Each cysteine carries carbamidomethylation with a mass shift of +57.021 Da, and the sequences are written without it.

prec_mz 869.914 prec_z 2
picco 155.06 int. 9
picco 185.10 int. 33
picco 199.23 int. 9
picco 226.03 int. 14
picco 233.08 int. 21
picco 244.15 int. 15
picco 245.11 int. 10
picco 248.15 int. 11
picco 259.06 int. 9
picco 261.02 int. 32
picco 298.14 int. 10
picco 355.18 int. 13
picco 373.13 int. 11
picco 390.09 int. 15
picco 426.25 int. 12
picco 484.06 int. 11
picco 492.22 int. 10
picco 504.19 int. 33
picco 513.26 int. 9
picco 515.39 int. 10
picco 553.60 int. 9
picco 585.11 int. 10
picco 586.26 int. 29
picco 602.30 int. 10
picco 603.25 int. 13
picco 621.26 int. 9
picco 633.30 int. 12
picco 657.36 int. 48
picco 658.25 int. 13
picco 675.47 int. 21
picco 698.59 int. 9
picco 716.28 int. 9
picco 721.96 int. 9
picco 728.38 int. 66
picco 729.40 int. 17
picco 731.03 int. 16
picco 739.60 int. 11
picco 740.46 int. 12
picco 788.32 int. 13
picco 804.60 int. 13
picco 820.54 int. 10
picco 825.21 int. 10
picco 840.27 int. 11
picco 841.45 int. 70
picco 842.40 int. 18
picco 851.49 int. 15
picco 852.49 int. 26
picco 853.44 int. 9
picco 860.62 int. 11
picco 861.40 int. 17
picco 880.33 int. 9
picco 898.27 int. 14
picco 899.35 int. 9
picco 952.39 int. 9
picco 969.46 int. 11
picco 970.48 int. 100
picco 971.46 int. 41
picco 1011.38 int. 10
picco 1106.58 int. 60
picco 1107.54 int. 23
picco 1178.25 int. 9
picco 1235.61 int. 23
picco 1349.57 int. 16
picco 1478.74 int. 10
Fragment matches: 185.10 = y1; 298.14 = y2; 426.25 = y3; 586.26 = y4; 657.36 = y5; 728.38 = y6; 841.45 = y7; 970.48 = y8; 1106.58 = y9; 1235.61 = y10; 1349.57 = y11; 675.47 = y11²⁺; 1478.74 = y12; 804.60 = y13²⁺; 261.02 = b2; 390.09 = b3; 504.19 = b4; 633.30 = b5; 898.27 = b7; 1011.38 = b8; 880.33 = b7-H2O; 233.08 = a2; 658.25 = y5 iso1; 729.40 = y6 iso1; 842.40 = y7 iso1; 899.35 = b7 iso1; 971.46 = y8 iso1; 1107.54 = y9 iso1
Plausible peptides: {"MEENEK(+8.01)ELAACQLR(+10.01)": "very high, 99%"}
Mods: a heavy SILAC label on K6 and a heavy SILAC label on R14; Calculated monoisotopic mass: 1737.8145 Da; Bond coverage: 13 of 13; Source protein: Kinesin-1 heavy chain (KIF5B, P33176)

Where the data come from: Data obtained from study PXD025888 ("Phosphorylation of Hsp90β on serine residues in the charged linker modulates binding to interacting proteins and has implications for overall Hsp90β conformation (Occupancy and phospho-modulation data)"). The specimen is from Homo sapiens. The peptides were measured on Orbitrap Fusion. Fragment masses are of low resolution, good to about 0.5 m/z.